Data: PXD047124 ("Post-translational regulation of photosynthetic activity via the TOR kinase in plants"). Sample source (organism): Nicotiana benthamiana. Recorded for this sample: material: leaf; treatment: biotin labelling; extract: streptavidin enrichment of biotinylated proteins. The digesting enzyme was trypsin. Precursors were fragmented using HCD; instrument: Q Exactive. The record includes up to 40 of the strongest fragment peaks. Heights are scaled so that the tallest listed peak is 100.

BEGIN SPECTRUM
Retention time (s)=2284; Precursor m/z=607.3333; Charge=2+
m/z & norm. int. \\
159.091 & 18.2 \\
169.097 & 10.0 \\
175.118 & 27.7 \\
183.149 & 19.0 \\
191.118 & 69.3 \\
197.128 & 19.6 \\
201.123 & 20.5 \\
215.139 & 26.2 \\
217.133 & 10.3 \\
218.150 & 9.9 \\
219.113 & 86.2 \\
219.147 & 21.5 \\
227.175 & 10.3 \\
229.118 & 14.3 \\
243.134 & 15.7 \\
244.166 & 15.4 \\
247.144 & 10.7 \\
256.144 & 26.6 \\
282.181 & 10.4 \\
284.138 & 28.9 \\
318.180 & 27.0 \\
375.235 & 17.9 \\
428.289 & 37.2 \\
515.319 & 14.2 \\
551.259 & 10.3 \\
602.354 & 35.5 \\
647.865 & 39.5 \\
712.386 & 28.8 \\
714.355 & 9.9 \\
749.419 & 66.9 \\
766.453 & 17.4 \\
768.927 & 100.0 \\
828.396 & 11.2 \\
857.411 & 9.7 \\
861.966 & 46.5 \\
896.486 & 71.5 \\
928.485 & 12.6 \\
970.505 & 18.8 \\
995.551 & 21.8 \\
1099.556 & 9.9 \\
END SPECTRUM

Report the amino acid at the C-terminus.
K, that is, lysine.

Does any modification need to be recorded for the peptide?
Negative.

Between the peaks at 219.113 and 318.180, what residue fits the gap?
For a gap of 99.067, the match is valine (V), with residue mass 99.068.

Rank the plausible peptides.
  AFVFFSSPIAK, probability 99%

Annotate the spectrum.
218.150 = y2+; 428.289 = y4+; 515.319 = y5+; 602.354 = y6+; 749.419 = y7+; 896.486 = y8+; 995.551 = y9+; 219.113 = b2+; 318.180 = b3+; 201.123 = y2-NH3+; 191.118 = a2+; 219.147 = internal FV-CO; 247.144 = internal FV; 282.181 = internal PIA

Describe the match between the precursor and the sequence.
theoretical_mz=607.3344; error=-1.9 ppm.

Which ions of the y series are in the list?
y2, y4, y5, y6, y7, y8 and y9.